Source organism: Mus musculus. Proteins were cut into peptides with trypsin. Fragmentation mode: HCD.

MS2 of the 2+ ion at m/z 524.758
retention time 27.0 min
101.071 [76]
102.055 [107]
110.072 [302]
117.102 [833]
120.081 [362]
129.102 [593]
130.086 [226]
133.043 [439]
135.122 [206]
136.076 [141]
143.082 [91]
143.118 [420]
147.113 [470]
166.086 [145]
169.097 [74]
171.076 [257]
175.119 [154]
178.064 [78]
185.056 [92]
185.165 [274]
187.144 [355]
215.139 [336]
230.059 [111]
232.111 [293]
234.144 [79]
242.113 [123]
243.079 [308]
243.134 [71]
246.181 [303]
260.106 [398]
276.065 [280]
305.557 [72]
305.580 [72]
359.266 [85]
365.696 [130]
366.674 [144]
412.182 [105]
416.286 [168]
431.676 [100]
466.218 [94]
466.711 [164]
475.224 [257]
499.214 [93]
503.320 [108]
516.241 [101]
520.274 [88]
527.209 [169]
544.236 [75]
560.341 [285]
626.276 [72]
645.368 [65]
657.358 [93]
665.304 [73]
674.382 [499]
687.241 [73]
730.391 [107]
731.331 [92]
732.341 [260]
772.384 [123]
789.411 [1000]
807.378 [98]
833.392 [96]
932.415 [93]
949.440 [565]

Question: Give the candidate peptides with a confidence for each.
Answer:
* VC(+57.02)DNGSGLVK	99%

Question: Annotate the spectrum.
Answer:
129.102 y1-H2O
130.086 y1-NH3
133.043 C(cam) immonium
147.113 y1
232.111 a2
246.181 y2
260.106 b2
359.266 y3
416.286 y4
466.218 y9-H2O(2+)
466.711 y9-NH3(2+)
475.224 y9(2+)
503.320 y5
516.241 p-NH3(2+)
560.341 y6
657.358 y7-NH3
674.382 y7
772.384 y8-NH3
789.411 y8
932.415 y9-NH3
949.440 y9

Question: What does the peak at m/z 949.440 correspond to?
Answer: The peak at m/z 949.440 is the ion y9, which here means the last 9 residues (CDNGSGLVK), charge 1+.

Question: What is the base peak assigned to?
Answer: mz=789.411; ion=y8; description=the last 8 residues (DNGSGLVK), charge 1+